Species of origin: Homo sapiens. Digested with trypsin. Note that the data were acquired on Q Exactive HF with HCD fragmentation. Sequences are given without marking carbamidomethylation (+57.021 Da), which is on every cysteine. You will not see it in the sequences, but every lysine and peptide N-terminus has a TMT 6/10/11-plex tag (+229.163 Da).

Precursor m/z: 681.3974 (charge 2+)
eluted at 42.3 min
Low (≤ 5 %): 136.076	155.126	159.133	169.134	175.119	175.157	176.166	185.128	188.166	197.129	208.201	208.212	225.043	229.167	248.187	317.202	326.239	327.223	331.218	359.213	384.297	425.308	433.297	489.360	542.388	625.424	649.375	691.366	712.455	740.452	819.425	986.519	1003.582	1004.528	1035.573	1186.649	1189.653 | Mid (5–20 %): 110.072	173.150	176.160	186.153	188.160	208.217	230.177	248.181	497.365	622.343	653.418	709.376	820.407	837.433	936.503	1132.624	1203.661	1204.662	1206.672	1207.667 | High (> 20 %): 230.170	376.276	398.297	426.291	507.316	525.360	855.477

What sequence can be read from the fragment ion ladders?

Precursor: m/z 681.3974; charge: 2+; neutral mass: 1360.780 Da.

The y-ion series, read from the C-terminus, with a start of 19.018 (water plus a proton):
y1 376.276: +357.258 = K(+229.16)
y2 507.316: +131.040 = M
y3 622.343: +115.027 = D
y4 709.376: +87.033 = S
y5 837.433: +128.057 = Q
y6 936.503: +99.070 = V
y7 1035.573: +99.070 = V
Subtract the last y ion from the whole peptide (MH+): 326.21 = P with the terminal +229.16

b series, reading in from the N-terminus, initial value a proton (1.007):
b1 327.223: +326.216 = P with the terminal +229.16
b2 426.291: +99.068 = V
b3 525.360: +99.069 = V
b4 653.418: +128.058 = Q
b5 740.452: +87.034 = S
b6 855.477: +115.025 = D
b7 986.519: +131.042 = M
MH+ less water exceeds the last b ion by 357.26, corresponding to K(+229.16)

Result: PVVQSDMK, 1360.779 Da (calculated).

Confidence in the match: very strong
Labelled peaks: intact tag 230.170; b1 327.223; y1 376.276; a2 398.297; b2 426.291; a3 497.365; y2 507.316; b3 525.360; y3 622.343; a4 625.424; b4 653.418; y4-H2O 691.366; y4 709.376; a5 712.455; b5 740.452; y5-H2O 819.425; y5-NH3 820.407; y5 837.433; b6 855.477; y6 936.503; b7 986.519; y7 1035.573